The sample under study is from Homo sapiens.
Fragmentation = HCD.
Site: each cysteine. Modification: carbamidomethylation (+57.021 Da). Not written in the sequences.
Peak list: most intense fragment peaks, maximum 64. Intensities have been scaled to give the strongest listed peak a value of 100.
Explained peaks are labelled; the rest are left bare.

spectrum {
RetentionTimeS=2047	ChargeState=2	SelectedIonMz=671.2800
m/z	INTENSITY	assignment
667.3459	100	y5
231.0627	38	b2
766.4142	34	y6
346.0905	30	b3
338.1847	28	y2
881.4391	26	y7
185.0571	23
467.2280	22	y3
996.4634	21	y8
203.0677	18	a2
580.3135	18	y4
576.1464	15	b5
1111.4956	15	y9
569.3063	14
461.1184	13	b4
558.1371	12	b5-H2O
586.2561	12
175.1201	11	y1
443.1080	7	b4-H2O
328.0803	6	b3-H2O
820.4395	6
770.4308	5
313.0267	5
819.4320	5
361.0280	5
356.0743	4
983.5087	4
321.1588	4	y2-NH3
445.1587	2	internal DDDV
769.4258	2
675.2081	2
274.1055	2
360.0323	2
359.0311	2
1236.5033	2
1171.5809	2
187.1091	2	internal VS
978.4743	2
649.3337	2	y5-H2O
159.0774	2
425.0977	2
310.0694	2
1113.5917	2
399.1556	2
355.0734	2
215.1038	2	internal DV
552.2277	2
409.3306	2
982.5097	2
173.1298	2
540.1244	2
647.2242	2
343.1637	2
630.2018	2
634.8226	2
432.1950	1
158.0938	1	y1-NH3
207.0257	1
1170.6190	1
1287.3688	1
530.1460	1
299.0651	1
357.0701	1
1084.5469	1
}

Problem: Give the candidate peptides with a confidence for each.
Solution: {"DDDDDVSIEYR": "99%"}

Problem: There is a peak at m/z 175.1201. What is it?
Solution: It is y1 at m/z 175.1201: the last residue (R), charge 1+.

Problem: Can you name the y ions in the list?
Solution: y1, y2, y3, y4, y5, y6, y7, y8 and y9.

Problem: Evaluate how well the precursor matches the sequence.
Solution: Expected m/z 671.2757; deviation +6.4 ppm.